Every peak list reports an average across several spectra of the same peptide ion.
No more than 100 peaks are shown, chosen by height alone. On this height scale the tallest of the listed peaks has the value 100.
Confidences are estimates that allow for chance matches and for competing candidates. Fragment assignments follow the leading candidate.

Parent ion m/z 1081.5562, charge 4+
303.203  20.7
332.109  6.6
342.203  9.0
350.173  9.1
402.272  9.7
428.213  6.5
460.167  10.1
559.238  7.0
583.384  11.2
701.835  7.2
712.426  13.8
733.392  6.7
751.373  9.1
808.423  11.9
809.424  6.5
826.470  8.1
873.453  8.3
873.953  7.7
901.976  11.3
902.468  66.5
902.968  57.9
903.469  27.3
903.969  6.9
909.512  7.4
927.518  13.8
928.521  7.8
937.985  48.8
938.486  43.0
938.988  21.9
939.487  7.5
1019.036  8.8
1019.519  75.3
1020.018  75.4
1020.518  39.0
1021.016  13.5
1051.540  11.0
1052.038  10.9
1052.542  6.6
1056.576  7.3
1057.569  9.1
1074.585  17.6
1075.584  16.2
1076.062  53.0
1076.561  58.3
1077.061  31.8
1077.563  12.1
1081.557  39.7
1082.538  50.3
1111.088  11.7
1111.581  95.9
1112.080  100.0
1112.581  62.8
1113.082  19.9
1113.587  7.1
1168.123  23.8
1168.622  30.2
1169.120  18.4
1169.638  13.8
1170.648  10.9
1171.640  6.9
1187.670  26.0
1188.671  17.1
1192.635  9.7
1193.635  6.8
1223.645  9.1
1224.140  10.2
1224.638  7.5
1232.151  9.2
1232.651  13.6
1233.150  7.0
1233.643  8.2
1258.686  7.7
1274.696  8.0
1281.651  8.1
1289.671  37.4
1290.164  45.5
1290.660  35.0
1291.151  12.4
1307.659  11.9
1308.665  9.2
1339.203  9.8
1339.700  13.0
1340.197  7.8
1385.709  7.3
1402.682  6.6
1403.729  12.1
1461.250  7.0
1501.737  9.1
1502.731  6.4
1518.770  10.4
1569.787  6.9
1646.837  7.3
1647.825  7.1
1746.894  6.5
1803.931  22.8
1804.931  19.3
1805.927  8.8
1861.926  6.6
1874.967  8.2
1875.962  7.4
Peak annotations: 303.203 y3 +VGK, 402.272 y4 +V, 808.423 y7 +NYE, 1192.635 y10 +RID, 1307.659 y11 +N(deam), 1803.931 y16, 902.468 y16^2, 1874.967 y17 +A, 937.985 y17^2, 1019.519 y18^2 +Y, 1076.062 y19^2 +L, 1111.581 y20^2 +A, 1168.123 y21^2 +L, 1232.151 y22^2 +Q, 1289.671 y23^2 +D, 1339.203 y24^2 +V, 342.203 b3 +DLI, 583.384 b5 +KI, 712.426 b6 +E, 826.470 b7 +N, 927.518 b8 +T, 1074.585 b9 +F, 1187.670 b10 +L, 1274.696 b11 +S, 1518.770 b13 +ED, 1646.837 b14 +Q, 873.453 b15^2 +V, 1051.540 b18^2 +DQL, 1223.645 y22-NH3^2, 909.512 b8-H2O, 1056.576 b9-H2O, 1057.569 b9-NH3, 1501.737 b13-NH3, 751.373 b13-NH3^2, 1081.557 parent^4, 332.109 SED internal, 428.213 DQLA internal, 460.167 SEDQ internal, 809.424 y7 M+1, 873.953 b15^2 M+1, 902.968 y16^2 M+1, 903.469 y16^2 M+2, 903.969 y16^2 M+3, 928.521 b8 M+1, 938.486 y17^2 M+1, 938.988 y17^2 M+2, 939.487 y17^2 M+3, 1020.018 y18^2 M+1, 1020.518 y18^2 M+2, 1021.016 y18^2 M+3, 1052.038 b18^2 M+1, 1052.542 b18^2 M+2, 1075.584 b9 M+1, 1076.561 y19^2 M+1, 1077.061 y19^2 M+2, 1077.563 y19^2 M+3, 1112.080 y20^2 M+1, 1112.581 y20^2 M+2, 1113.082 y20^2 M+3, 1168.622 y21^2 M+1, 1169.120 y21^2 M+2, 1169.638 y21^2 M+3, 1188.671 b10 M+1, 1193.635 y10 M+1, 1224.140 y22-NH3^2 M+1, 1224.638 y22-NH3^2 M+2, 1232.651 y22^2 M+1, 1233.150 y22^2 M+2, 1233.643 y22^2 M+3, 1290.164 y23^2 M+1, 1290.660 y23^2 M+2, 1291.151 y23^2 M+3, 1308.665 y11 M+1, 1339.700 y24^2 M+1, 1340.197 y24^2 M+2, 1502.731 b13-NH3 M+1, 1647.825 b14 M+1, 1804.931 y16 M+1, 1805.927 y16 M+2, 1875.962 y17 M+1
Proposed peptides:
#1 DLIKIENTFLSEDQVDQLALYAPQATVN(deam)RIDNYEVVGK 98%
Calculated monoisotopic mass: 4322.1958 Da
Intensity explained: 89%
From protein: Aspartate carbamoyltransferase regulatory chain (pyrI, P0A7F3)
Residues: 57-94
Taxon: Escherichia coli
Order taken from the database: D1-I3, K4-I5, E12-D13, P23-V27, R29-D31, N32-E34, V36-K38

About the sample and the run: Organism(s): Escherichia coli. Fragmentation = HCD.